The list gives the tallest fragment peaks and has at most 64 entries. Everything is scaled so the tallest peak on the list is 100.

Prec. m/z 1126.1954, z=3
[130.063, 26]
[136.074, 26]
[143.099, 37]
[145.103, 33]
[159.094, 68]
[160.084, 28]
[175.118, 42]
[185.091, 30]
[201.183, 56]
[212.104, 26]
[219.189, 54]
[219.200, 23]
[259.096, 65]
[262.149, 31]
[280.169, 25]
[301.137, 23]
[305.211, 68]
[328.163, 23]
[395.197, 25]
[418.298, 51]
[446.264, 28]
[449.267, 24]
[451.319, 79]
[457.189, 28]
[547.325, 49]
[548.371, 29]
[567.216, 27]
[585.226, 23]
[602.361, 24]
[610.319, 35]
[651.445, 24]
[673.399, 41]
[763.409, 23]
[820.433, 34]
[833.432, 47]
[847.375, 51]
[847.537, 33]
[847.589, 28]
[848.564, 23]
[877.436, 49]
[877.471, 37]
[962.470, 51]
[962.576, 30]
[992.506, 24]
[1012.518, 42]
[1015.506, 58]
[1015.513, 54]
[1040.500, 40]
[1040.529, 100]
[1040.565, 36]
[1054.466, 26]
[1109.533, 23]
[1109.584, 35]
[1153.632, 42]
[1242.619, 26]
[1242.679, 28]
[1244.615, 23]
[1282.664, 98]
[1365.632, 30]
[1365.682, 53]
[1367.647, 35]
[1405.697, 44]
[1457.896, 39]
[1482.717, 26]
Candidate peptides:
1) (+304.21)-IESEGGYIETWNPN(+0.98)N(+0.98)QEFEC(+57.02)AGVALSR | very low, 30%
2) (+304.21)-IESEGGYIETWNPN(+0.98)NQEFEC(+57.02)AGVALSR via the M+1 peak | very low, 30%
3) (+304.21)-IESEGGYIETWNPNN(+0.98)Q(+0.98)EFEC(+57.02)AGVALSR | very low, 10%
4) (+304.21)-IESEGGYIETWNPNNQ(+0.98)EFEC(+57.02)AGVALSR via the M+1 peak | very low, 10%
5) something else | very low, 20%
Measured neutral mass: 3375.564 Da
Fragment annotation (best match): 136.074 -> Y immonium | 159.094 -> W immonium | 175.118 -> y_1 | 262.149 -> y_2 | 305.211 -> cleaved tag | 418.298 -> b_1 | 446.264 -> y_4 | 602.361 -> y_6 | 673.399 -> y_7 | 763.409 -> b_4 | 820.433 -> b_5 | 833.432 -> y_8 | 847.375 -> y_15^2 | 877.471 -> b_6 | 962.470 -> y_9 | 1012.518 -> a_7 | 1040.529 -> b_7 | 1109.533 -> y_10 | 1282.664 -> b_9 | 1365.682 -> b_10-18

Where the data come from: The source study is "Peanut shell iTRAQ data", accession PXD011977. The biological material was derived from Arachis hypogaea. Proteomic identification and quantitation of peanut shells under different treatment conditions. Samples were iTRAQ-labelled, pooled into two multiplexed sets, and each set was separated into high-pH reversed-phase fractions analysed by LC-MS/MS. Conditions of this sample: run type: fraction series; material: shell; extract: high-pH reversed-phase peptide fraction; itraq channels: mixed treatment conditions. The peptides result from digestion with trypsin. The instrument in this experiment was TripleTOF 5600.